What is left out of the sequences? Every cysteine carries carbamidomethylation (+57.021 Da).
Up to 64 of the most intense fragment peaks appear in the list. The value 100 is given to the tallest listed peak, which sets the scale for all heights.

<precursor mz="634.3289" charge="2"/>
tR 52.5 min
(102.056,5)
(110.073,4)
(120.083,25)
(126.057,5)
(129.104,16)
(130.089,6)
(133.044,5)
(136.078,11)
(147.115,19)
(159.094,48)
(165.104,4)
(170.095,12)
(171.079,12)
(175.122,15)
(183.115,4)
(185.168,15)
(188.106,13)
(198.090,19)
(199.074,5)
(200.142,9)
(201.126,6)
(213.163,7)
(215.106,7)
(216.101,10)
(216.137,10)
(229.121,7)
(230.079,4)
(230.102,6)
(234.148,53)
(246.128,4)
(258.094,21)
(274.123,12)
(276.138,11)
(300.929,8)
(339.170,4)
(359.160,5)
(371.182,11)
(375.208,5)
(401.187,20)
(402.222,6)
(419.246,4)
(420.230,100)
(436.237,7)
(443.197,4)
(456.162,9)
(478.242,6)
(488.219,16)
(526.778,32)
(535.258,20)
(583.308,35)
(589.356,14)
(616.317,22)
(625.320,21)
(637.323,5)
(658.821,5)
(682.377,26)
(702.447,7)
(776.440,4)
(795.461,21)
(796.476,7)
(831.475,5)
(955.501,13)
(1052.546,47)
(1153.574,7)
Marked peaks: 175.122 is y(1), 436.237 is y(3), 583.308 is y(4), 682.377 is y(5), 795.461 is y(6), 955.501 is y(7), 1052.546 is y(8), 526.778 is y(8)^2, 216.101 is b(2), 198.090 is b(2)-H2O, 199.074 is b(2)-NH3, 456.162 is b(4)-NH3, 188.106 is a(2), 625.320 is parent-H2O^2, 371.182 is PCL internal, 120.083 is imm. F, 133.044 is imm. C(cam)
Peptide: QSPCLVFFNR
Estimated probability: 99%
Alternatives: n/a
Chemical formula: C57H86N16O15S; Theoretical neutral mass: 1266.6179 Da; Explained intensity: 35%; Backbone bonds with an ion: 7 of 9; Order not fixed by the main ion series: Q1-S2, F8-N9

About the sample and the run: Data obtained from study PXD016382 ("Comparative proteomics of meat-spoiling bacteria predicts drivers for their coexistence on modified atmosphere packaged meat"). Recorded for this sample: material: bacterial cells; medium: meat simulation medium; time: exponential growth phase. Enzymatic digestion was performed using trypsin. Peptides were fragmented with HCD and the spectra were recorded on Q Exactive HF-X.